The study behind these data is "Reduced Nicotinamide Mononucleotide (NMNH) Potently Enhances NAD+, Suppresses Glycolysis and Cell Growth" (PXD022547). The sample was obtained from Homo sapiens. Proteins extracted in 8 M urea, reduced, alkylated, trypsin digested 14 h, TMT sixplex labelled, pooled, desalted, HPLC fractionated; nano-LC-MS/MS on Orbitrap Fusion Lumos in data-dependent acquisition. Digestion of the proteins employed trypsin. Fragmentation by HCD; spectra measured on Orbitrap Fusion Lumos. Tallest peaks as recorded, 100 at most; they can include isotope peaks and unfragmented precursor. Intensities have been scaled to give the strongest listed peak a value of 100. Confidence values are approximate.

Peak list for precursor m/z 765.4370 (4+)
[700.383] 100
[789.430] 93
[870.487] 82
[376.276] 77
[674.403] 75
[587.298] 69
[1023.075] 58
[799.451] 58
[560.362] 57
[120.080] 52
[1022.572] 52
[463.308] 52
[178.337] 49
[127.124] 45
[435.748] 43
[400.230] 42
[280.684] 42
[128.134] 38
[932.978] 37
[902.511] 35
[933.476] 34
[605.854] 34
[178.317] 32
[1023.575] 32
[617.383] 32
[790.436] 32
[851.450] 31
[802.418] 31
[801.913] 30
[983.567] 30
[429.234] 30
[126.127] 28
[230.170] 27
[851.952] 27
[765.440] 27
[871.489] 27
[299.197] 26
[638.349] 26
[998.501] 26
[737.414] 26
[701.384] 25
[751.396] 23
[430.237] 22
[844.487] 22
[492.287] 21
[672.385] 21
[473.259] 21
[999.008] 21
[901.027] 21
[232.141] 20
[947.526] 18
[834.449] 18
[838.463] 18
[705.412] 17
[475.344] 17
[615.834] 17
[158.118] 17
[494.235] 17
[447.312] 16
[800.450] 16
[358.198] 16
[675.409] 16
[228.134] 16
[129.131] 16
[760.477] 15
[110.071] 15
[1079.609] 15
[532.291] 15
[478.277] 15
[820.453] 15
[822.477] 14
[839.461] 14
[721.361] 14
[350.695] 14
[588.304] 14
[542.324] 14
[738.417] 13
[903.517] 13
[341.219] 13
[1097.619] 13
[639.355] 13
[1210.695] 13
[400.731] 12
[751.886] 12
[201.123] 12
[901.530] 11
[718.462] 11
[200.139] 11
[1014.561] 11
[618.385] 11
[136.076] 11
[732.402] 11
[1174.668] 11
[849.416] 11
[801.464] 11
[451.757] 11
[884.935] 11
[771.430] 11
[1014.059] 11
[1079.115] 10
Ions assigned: y(1) +K[+229.1629] (376.28), y(2) +S (463.31), y(3) +P (560.36), y(3)++ (280.68), y(4) +G (617.38), y(5) +G (674.40), y(6) +N[+0.9840] (789.43), y(7) +L (902.51), y(7)++ (451.76), b(3) +[+229.1629]-GAD (473.26), b(4) +N (587.30), b(5) +L (700.38), b(6) +V (799.45), b(7) +A (870.49), b(8) +I (983.57), b(9) +N (1097.62), b(10) +L (1210.70), b(14)++ (844.49), b(15)++ +I (901.03), b(17)++ +QD (1022.57), b(18)++ +I (1079.12), y(6)-H2O (771.43), b(9)-H2O (1079.61), b(17)-NH3++ (1014.06), a(5) (672.39), precursor++++ (765.44), int(NL-CO) (200.14), int(NL) (228.13), int(INL) (341.22), int(IVQH) (478.28), int(HIQD) (494.24), Imm-H (110.07), cleaved tag (230.17), reporter (126.13), reporter (127.12), reporter (128.13), reporter (129.13), b(4) isotope (588.30), y(4) isotope (618.39), y(5) isotope (675.41), b(5) isotope (701.38), y(6) isotope (790.44), b(6) isotope (800.45), b(7) isotope (871.49), b(15)++ isotope (901.53), y(7) isotope (903.52), b(17)-NH3++ isotope (1014.56), b(17)++ isotope (1023.08), b(17)++ 2nd isotope (1023.58)
Hits:
- [+229.1629]-GADNLVAINLIVQHIQDILN[+0.9840]GGPSK[+229.1629] (very strong, 99%)
Mods: a TMT 6/10/11-plex tag on the N-terminus, deamidation on N20 and a TMT 6/10/11-plex tag on K25
Elemental formula: C130[13C]8H230N34[15N]2O41
Calculated monoisotopic mass: 3057.7228 Da
Share of listed intensity explained: 59%
Bonds covered: 18 of 24
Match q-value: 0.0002
Protein match: Uridine-cytidine kinase 2 (UCK2, Q9BZX2)
Organism: Homo sapiens
Neutral mass: 3057.719 Da